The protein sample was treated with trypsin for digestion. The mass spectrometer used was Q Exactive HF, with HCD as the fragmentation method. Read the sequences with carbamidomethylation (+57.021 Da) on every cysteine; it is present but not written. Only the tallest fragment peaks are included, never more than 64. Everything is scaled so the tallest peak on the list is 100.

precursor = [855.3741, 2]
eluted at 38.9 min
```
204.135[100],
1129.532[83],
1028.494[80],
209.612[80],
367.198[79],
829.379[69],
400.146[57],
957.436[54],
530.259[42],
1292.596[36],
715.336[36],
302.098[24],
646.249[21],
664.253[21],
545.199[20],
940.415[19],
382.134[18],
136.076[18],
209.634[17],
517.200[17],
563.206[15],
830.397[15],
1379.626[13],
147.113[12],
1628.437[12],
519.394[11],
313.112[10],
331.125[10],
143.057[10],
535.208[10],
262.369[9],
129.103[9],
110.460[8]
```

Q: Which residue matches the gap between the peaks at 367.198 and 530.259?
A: Observed 163.061, residue mass 163.063, matched to tyrosine (Y).

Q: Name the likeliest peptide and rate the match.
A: ESGGSYTAQNGQYYGK
Confidence: very high, 99%

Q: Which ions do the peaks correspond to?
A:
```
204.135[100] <y2>,
1129.532[83] <y10>,
1028.494[80] <y9>,
209.612[80] <unassigned>,
367.198[79] <y3>,
829.379[69] <y7>,
400.146[57] <b5-H2O>,
957.436[54] <y8>,
530.259[42] <y4>,
1292.596[36] <y11>,
715.336[36] <y6>,
302.098[24] <unassigned>,
646.249[21] <unassigned>,
664.253[21] <b7-H2O>,
545.199[20] <unassigned>,
940.415[19] <y8-NH3>,
382.134[18] <unassigned>,
136.076[18] <immonium Y>,
209.634[17] <unassigned>,
517.200[17] <unassigned>,
563.206[15] <b6-H2O>,
830.397[15] <unassigned>,
1379.626[13] <y12>,
147.113[12] <y1>,
1628.437[12] <unassigned>,
519.394[11] <unassigned>,
313.112[10] <b4-H2O>,
331.125[10] <b4>,
143.057[10] <unassigned>,
535.208[10] <unassigned>,
262.369[9] <unassigned>,
129.103[9] <y1-H2O>,
110.460[8] <unassigned>
```

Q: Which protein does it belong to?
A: Peptidoglycan-binding protein LysM (BSQ49_02250, A0A3Q8CJR3, Liquorilactobacillus hordei), residues 149 to 164.